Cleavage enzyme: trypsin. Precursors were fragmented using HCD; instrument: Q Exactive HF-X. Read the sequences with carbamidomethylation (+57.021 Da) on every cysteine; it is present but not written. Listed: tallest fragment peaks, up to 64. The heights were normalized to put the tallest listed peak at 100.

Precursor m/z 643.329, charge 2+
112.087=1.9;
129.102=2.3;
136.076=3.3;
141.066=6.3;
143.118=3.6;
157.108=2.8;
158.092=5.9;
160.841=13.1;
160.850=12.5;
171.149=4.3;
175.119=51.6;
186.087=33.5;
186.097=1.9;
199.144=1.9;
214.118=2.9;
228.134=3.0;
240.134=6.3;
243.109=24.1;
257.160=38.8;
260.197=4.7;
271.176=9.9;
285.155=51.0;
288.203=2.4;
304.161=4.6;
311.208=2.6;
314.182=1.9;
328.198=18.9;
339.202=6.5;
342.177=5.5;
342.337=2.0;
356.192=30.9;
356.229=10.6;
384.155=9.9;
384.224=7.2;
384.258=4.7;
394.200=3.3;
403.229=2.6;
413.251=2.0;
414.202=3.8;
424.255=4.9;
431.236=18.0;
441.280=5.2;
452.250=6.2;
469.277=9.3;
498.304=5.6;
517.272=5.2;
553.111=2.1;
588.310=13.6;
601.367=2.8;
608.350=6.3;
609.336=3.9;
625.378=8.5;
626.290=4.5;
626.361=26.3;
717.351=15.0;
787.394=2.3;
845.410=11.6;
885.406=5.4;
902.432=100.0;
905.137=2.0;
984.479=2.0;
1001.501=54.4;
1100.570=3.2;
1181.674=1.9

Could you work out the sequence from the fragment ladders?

Neutral mass 1284.643 Da (precursor m/z 643.329, 2+).

Reading the y ions from the C-terminus, with water plus a proton (19.018) as the start:
y1 175.119: +156.101 = R
y2 304.161: +129.042 = E
y3 403.229: +99.068 = V
y4 517.272: +114.043 = N
y5 588.310: +71.038 = A
y6 717.351: +129.041 = E
y7 845.410: +128.059 = Q
y8 902.432: +57.022 = G
y9 1001.501: +99.069 = V
y10 1100.570: +99.069 = V
From the final y ion to the whole peptide (MH+): 185.08 = maybe A + N, or G + Q; order not shown

b ladder as read from the N-terminus, with a proton (1.007) as the base:
b? 186.087: +185.080 = maybe A + N, or G + Q; order not shown
b? 285.155: +99.068 = V
b? 384.224: +99.069 = V

These steps get as far as [185.080]VVGQEANVER, leaving the gaps open.

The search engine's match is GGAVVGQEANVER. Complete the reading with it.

The gap of 185.080 is GGA, calculated 185.080.
Peptide mass: 1284.642 Da (calculated).

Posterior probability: 99%
Peaks accounted for: y1 at 175.12; y2 at 304.16; y3 at 403.23; y4 at 517.27; y5 at 588.31; y6 at 717.35; y7 at 845.41; y8 at 902.43; y9 at 1001.50; y10 at 1100.57; b3 at 186.09; b4 at 285.16; b5 at 384.22; y1-H2O at 157.11; y7-H2O++ at 414.20; y8-NH3 at 885.41; y9-NH3 at 984.48; a3 at 158.09; a4 at 257.16; a5 at 356.23; internal-VV-CO at 171.15; internal-VV at 199.14; internal-NV at 214.12; internal-GAV at 228.13; Imm-R-NH3 at 112.09